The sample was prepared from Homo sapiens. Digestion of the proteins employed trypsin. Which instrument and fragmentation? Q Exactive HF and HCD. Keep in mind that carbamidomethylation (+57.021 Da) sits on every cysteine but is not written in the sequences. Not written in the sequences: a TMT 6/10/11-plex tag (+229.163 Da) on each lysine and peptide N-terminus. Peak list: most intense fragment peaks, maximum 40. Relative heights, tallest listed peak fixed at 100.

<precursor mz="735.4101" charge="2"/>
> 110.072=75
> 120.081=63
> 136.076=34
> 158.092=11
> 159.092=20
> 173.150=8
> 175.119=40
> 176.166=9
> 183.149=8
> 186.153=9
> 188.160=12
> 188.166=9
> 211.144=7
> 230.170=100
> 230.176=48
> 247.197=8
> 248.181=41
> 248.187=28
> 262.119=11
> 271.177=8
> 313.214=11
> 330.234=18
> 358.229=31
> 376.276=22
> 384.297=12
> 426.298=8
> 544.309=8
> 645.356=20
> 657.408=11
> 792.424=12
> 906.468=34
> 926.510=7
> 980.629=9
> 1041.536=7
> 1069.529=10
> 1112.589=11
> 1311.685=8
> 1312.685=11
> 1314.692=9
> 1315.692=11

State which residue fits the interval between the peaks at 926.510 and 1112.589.
The spacing of 186.079 matches tryptophan (W), whose residue mass is 186.079.

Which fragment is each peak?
[(175.119, "y1"), (926.510, "y7"), (1112.589, "y8"), (358.229, "b1"), (544.309, "b2"), (645.356, "b3"), (792.424, "b4"), (906.468, "b5"), (1069.529, "b6"), (158.092, "y1-17"), (271.177, "y2-17"), (330.234, "a1"), (1041.536, "a6"), (120.081, "immonium F"), (136.076, "immonium Y"), (159.092, "immonium W"), (230.170, "tag ion")]

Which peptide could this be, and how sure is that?
QWTFNYILR, firm

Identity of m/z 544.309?
The signal at m/z 544.309 corresponds to b2, namely the first 2 residues (QW), charge 1+.

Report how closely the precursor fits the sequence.
Theoretical m/z 735.4088; mass error +1.8 ppm.

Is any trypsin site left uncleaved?
No missed sites.

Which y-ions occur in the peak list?
y1, y7 and y8.